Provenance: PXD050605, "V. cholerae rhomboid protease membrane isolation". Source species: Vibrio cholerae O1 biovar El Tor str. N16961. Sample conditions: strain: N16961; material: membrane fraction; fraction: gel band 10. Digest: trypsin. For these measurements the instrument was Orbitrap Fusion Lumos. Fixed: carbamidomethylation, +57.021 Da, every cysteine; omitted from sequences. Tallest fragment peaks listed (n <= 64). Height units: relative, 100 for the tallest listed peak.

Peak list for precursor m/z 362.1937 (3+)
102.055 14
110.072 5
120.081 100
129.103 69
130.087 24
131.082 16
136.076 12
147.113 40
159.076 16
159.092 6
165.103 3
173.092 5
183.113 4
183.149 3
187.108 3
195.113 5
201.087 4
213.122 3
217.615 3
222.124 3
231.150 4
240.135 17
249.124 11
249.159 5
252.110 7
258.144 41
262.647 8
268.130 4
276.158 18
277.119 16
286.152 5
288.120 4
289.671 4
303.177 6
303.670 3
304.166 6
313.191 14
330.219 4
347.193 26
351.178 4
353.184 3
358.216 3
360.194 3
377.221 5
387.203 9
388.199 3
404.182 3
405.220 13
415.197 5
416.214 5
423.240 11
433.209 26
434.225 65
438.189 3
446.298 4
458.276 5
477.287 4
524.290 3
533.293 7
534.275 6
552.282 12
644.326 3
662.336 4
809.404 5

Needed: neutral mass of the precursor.
Using (m/z − 1.00728) × 3, the mass is 1083.559 Da.

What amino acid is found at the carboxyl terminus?
Lysine [K].

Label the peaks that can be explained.
imm E (102.055); imm F (120.081); y1-H2O (129.103); y1-NH3 (130.087); internal SA-CO (131.082); y1 (147.113); internal SA (159.076); internal AE-CO (173.092); internal VS (187.108); internal AE (201.087); y4++ (217.615); internal FE-CO (249.124); y2-H2O (258.144); b4-NH3++ (268.130); y2 (276.158); internal FE (277.119); internal SAE (288.120); y3 (347.193); y4-H2O (416.214); b3 (423.240); y4 (434.225); a4 (524.290); y5 (533.293); b4-H2O (534.275); b4 (552.282); y6-H2O (644.326); y6 (662.336)

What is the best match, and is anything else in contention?
FKFEVSAEK
Reliability: 99%

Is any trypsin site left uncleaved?
1, located after K2.

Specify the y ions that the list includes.
y1, y2, y3, y4, y5 and y6.

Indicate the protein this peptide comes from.
Uncharacterized protein (VC_A0919, Q9KL30), residues 80 to 88.

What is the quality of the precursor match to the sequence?
A theoretical m/z of 362.1940 puts the error at -0.7 ppm.